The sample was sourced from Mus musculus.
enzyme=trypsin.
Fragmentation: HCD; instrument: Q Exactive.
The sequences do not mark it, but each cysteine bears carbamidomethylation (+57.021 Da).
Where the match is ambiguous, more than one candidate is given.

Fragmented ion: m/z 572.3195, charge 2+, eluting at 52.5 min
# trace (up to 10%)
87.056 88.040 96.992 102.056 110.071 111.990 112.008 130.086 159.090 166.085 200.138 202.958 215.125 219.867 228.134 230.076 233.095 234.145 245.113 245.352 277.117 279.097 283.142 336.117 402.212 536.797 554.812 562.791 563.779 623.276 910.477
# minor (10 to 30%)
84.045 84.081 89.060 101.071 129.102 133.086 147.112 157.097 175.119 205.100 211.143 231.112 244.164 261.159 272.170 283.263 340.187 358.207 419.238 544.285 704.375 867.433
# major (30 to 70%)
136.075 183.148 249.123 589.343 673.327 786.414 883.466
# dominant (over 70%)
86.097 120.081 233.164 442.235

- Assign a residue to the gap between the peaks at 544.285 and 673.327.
  Subtraction gives 129.042, which matches the residue mass of glutamate (E) (129.043).

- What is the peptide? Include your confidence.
  FIPLEWNPK [90%]

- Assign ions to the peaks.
  * 147.112 = y1
* 244.164 = y2
* 544.285 = y4
* 673.327 = y5
* 883.466 = y7
* 442.235 = y7++
* 261.159 = b2
* 358.207 = b3
* 786.414 = b6
* 129.102 = y1-H2O
* 130.086 = y1-NH3
* 233.164 = a2
* 183.148 = int IP-CO
* 211.143 = int IP
* 340.187 = int PLE
* 84.045 = immonium E-H2O
* 84.081 = immonium K-NH3
* 86.097 = immonium L/I
* 87.056 = immonium N
* 102.056 = immonium E
* 120.081 = immonium F
* 159.090 = immonium W

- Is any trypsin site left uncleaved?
  None.

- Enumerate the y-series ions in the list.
  y1, y2, y4, y5 and y7.

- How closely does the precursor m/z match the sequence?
  Theory gives m/z 572.3135; the error is then +10.5 ppm.